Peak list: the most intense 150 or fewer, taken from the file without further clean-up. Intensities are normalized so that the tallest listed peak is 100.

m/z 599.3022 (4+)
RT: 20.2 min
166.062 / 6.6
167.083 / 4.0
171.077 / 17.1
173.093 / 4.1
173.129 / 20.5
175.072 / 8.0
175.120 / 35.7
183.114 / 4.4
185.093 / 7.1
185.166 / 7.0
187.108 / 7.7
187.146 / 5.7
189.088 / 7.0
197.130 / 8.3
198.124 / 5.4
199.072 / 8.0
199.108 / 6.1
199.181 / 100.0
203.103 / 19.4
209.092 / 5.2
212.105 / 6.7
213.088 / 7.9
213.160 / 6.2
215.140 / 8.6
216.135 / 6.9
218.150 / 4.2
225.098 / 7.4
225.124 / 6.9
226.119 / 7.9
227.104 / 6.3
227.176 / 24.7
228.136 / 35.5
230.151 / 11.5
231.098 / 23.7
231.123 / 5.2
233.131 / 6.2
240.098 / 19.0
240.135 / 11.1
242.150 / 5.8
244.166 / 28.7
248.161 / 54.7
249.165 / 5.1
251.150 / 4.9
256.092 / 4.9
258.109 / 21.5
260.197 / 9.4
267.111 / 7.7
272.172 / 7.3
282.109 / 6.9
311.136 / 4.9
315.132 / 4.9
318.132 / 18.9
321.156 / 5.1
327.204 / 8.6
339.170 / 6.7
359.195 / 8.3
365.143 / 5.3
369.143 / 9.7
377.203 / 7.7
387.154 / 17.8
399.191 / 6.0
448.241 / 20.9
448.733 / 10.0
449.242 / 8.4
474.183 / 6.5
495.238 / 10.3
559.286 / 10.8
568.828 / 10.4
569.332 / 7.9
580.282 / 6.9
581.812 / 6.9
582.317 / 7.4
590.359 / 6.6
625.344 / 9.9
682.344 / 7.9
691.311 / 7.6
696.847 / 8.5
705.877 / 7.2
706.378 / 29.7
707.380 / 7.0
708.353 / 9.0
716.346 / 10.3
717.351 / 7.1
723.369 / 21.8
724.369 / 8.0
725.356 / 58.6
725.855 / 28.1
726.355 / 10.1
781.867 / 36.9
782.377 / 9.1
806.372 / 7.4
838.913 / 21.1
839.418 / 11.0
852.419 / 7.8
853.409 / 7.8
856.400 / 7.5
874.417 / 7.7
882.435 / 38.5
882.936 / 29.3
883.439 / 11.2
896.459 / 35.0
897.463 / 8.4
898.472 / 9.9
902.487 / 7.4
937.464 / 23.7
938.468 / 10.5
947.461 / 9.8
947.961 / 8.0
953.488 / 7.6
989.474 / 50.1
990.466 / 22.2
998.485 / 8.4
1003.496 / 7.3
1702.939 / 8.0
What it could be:
- IISSTESVQGSTSKHEFQAETK (confidence 99%)
Mods: none; Elemental formula: C101H164N28O39; Monoisotopic mass: 2393.1710 Da; Intensity explained: 39%; Bonds covered: 12 of 21; From protein: Heat shock protein 75 kDa, mitochondrial (TRAP1, Q12931); Location: 74-95; Organism: Homo sapiens; Observed mass: 2393.180 Da
Fragment matches: 248.161 y2, 377.203 y3, 448.241 y4, 723.369 y6, 852.419 y7, 989.474 y8, 495.238 y8²⁺, 559.286 y9²⁺, 696.847 y12²⁺, 725.356 y13²⁺, 838.913 y15²⁺, 882.435 y16²⁺, 227.176 b2, 716.346 b20³⁺, 230.151 y2-H2O, 359.195 y3-H2O, 199.181 a2, 318.132 STE internal, 249.165 y2 iso1, 449.242 y4 iso1, 724.369 y6 iso1, 725.855 y13²⁺ iso1, 726.355 y13²⁺ iso2, 839.418 y15²⁺ iso1, 882.936 y16²⁺ iso1, 883.439 y16²⁺ iso2

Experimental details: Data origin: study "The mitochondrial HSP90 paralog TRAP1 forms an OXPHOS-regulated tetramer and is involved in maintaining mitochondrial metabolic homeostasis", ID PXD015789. Biological source: Homo sapiens. Sample conditions: strain: HEK293T; material: mitochondrial lysate pull-down; treatment: bait: TRAP1 E115A/R402A (low ATPase). Protein cleavage by trypsin. The mass spectrometer used was Q Exactive, with HCD as the fragmentation method.